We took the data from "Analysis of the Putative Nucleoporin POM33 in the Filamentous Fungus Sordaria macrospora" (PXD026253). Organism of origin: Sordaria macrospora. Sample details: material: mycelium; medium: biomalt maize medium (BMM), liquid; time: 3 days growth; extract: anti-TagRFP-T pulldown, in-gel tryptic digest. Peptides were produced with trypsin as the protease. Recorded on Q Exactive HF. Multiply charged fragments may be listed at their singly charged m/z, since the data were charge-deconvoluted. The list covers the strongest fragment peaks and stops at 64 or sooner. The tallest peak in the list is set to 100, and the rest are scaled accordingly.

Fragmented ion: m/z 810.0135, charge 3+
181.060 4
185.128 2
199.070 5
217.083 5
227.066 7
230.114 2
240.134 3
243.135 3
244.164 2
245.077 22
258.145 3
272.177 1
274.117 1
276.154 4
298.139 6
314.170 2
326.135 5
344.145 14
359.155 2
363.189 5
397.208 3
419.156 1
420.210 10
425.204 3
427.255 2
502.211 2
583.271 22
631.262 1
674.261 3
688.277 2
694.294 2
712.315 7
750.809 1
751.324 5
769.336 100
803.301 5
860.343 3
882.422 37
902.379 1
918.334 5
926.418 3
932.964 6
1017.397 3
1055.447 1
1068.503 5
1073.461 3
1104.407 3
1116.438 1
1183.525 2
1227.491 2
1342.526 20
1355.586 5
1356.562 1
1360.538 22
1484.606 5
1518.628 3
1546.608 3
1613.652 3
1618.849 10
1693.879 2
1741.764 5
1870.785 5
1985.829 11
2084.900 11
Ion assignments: y2 (276.154) | y3 (363.189) | y4 (420.210) | y5 (583.271) | y6 (712.315) | y7 (769.336) | y8 (882.422) | y9 (1068.503) | y10 (1183.525) | y12 (1355.586) | y13 (1484.606) | y14 (1613.652) | y15 (1741.764) | y16 (1870.785) | y17 (1985.829) | y18 (2084.900) | b2 (245.077) | b3 (344.145) | b9 (1073.461) | b12 (1360.538) | b13 (1546.608) | y2-H2O (258.145) | y6-H2O (694.294) | y7-H2O (751.324) | b2-H2O (227.066) | b3-H2O (326.135) | b4-H2O (425.204) | b8-H2O (926.418) | b9-H2O (1055.447) | b11-H2O (1227.491) | b12-H2O (1342.526) | a2 (217.083) | a13 (1518.628) | DVV internal (314.170) | DEKE internal (502.211)
Possible identities:
#1 EDVVDEKEEGDDWLGEYGSEK, near certain, 99%
PTMs: none
Monoisotopic mass: 2427.0238 Da
Precursor mass error: -2.1 ppm
Measured neutral mass: 2427.019 Da
Residues whose order the peaks leave open: E1-D2, G10-D11, E20-K21